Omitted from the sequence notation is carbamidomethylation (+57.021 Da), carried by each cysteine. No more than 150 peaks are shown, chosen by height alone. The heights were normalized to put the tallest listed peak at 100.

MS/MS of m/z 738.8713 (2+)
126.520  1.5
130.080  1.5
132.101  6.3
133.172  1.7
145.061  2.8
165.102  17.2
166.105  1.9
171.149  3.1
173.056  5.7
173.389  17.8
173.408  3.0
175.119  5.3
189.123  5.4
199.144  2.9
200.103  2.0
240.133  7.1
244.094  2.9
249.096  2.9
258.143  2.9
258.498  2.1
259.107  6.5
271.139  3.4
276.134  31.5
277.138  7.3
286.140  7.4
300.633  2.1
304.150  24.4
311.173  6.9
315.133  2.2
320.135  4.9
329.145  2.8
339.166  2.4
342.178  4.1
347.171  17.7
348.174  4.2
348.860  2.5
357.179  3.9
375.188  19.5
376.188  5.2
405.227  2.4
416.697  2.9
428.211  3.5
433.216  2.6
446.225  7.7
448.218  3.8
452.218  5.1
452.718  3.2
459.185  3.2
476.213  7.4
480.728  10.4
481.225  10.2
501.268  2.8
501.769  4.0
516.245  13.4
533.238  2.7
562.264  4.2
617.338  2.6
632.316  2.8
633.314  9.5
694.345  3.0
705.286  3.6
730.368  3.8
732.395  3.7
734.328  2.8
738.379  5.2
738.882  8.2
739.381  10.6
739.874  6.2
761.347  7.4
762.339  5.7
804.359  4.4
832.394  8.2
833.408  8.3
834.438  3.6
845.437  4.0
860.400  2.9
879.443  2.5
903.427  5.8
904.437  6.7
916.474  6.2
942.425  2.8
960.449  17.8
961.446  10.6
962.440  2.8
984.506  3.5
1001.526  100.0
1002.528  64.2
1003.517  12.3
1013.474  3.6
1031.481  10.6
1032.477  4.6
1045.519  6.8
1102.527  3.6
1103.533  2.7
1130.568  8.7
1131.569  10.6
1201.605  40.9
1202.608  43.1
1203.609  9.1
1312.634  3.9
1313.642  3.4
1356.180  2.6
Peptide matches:
#1 FQAEPATVTELDR - very high, 99%
Theoretical neutral mass: 1475.7256 Da
Precursor mass error: +1.6 ppm
Share of listed intensity explained: 47%
Precursor neutral mass: 1475.728 Da
Annotated peaks: 175.119 (y1) | 633.314 (y5) | 732.395 (y6) | 1001.526 (y9) | 501.268 (y9^2+) | 1130.568 (y10) | 1201.605 (y11) | 276.134 (b2) | 347.171 (b3) | 476.213 (b4) | 984.506 (y9-NH3) | 1312.634 (y12-NH3) | 259.107 (b2-NH3) | 459.185 (b4-NH3) | 448.218 (a4) | 329.145 (QAE internal) | 277.138 (b2 iso1) | 348.174 (b3 iso1) | 1002.528 (y9 iso1) | 1131.569 (y10 iso1) | 1202.608 (y11 iso1) | 1203.609 (y11 iso2) | 1313.642 (y12-NH3 iso1)

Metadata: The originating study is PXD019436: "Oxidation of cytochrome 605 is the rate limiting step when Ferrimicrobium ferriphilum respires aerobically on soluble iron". The sample is from Ferrimicrobium acidiphilum DSM 19497. Experimental condition: run type: fraction series; strain: DSM 19497; material: cells; fraction: basic reverse phase fraction 05. The peptides result from digestion with trypsin. Acquired on Orbitrap Fusion with HCD.